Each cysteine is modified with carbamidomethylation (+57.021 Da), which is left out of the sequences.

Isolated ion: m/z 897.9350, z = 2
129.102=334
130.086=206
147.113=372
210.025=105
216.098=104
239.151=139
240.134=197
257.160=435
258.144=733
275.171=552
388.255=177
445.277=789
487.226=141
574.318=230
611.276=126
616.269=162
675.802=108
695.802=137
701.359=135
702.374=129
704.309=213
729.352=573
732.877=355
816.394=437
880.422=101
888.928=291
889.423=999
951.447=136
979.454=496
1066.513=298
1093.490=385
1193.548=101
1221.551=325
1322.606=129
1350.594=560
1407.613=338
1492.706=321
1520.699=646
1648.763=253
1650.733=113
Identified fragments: 147.113: y1 +K, 275.171: y2 +Q, 388.255: y3 +L, 445.277: y4 +G, 574.318: y5 +E, 702.374: y6 +Q, 1066.513: y9 +SYN, 732.877: y12^2+ +REI, 216.098: b2 +SQ, 487.226: b4 +DR, 616.269: b5 +E, 729.352: b6 +I, 816.394: b7 +S, 979.454: b8 +Y, 1093.490: b9 +N, 1221.551: b10 +Q, 611.276: b10^2+, 1350.594: b11 +E, 675.802: b11^2+, 1407.613: b12 +G, 704.309: b12^2+, 1520.699: b13 +L, 1648.763: b14 +Q, 129.102: y1-H2O, 130.086: y1-NH3, 257.160: y2-H2O, 258.144: y2-NH3, 695.802: b12-NH3^2+, 701.359: a6, 951.447: a8, 1193.548: a10, 1492.706: a13, 888.928: p-H2O^2+, 889.423: p-NH3^2+
Assignment: SQDREISYNQEGLQK
Match probability: 0.99
Modified residues: none | Precursor mass error: +0.6 ppm | Explained intensity: 94% | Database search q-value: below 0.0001 | Organism: Ectocarpus siliculosus

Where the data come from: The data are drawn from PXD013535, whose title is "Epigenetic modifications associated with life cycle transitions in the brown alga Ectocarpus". The origin of the sample is Ectocarpus siliculosus. The sample: strain: Ec32; material: histones from isolated nuclei; extract: acid-extracted histones, SDS-PAGE gel band, protease digest. Digest: trypsin. Spectra were recorded on Q Exactive HF-X using HCD fragmentation.